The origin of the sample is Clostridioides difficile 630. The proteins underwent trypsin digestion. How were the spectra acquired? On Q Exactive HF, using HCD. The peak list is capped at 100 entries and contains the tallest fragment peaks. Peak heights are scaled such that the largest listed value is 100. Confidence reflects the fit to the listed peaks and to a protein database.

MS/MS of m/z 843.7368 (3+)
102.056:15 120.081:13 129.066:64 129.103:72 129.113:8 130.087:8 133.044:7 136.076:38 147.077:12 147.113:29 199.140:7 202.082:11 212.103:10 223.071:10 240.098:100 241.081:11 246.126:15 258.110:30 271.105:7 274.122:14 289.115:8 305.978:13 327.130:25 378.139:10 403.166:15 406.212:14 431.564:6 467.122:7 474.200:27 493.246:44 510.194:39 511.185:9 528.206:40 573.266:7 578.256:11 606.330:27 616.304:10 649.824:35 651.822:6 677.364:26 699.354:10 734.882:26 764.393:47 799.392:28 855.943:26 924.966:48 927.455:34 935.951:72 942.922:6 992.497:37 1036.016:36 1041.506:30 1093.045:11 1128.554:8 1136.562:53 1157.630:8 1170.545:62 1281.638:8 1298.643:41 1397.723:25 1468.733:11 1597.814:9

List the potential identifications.
EQSNSIC(cam)LEAVKENYSALSC(cam)VK (prob. 0.99)

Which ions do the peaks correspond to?
240.098 (b2-H2O), 129.103 (y1-H2O), 935.951 (y16(2+)), 1170.545 (y10), 1136.562 (y20(2+)), 764.393 (y7), 493.246 (y4), 1298.643 (y11), 528.206 (b5-H2O), 136.076 (imm. Y), 992.497 (y17(2+)), 1036.016 (y18(2+)), 649.824 (y11(2+)), 927.455 (y8), 1041.506 (y9), 258.110 (b2), 147.113 (y1), 799.392 (y14(2+)), 606.330 (y5), 474.200 (int(C(cam)LEA)), 677.364 (y6), 855.943 (y15(2+)), 734.882 (y13(2+)), 327.130 (b3-H2O), 1397.723 (y12), 403.166 (int(C(cam)LE)), 102.056 (a1), 246.126 (int(IC(cam)-CO)), 406.212 (y3), 274.122 (int(IC(cam))), 241.081 (b2-NH3), 1093.045 (y19(2+)), 202.082 (int(SN)), 1468.733 (y13), 699.354 (y12(2+)), 1597.814 (y14), 289.115 (int(SNS)), 1281.638 (y11-NH3), 130.087 (y1-NH3), 133.044 (imm. C(cam)), 271.105 (int(SNS-H2O))

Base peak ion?
The signal at m/z 240.098 corresponds to b2-H2O, namely the first 2 residues (EQ), charge 1+ after loss of water.

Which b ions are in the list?
b2.